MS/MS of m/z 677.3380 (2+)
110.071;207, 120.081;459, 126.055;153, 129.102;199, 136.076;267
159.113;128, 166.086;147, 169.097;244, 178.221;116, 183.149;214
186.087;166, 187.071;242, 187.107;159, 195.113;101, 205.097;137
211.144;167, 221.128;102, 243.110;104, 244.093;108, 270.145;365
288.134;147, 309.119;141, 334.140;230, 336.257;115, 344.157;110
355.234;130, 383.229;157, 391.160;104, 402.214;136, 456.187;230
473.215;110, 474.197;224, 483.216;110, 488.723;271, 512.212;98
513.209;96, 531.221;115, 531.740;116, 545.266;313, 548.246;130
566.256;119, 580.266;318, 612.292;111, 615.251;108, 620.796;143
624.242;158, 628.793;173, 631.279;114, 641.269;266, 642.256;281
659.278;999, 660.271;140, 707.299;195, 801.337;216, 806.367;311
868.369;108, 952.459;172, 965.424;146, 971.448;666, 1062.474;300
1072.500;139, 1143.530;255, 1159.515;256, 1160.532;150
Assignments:
- y1 +F, 166.086
- y3 +HV, 402.214
- y8, 971.448
- y9 +T, 1072.500
- y10 +A, 1143.530
- y11^2+ +P, 620.796
- b2 +LP, 211.144
- b4 +AT, 383.229
- b9, 952.459
- b10^2+ +H, 545.266
- a2, 183.149
- a4, 355.234
- PAT internal, 270.145
- PDEIDH internal, 707.299
- immonium H, 110.071
- immonium F, 120.081
Top candidate: LPATPDEIDHVF
Reliability: 0.99
Modified residues: none; Molecular formula: C62H92N14O20; Precursor mass error: +0.2 ppm; Explained intensity: 30%; Precursor neutral mass: 1352.661 Da; Stretches of unproven order: P5-D9

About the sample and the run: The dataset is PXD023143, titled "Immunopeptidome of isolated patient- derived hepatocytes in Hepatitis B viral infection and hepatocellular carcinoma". Source species: Homo sapiens. No enzymatic digestion preceded the measurement of these peptides. The mass spectrometer used was Orbitrap Fusion Lumos, with HCD as the fragmentation method.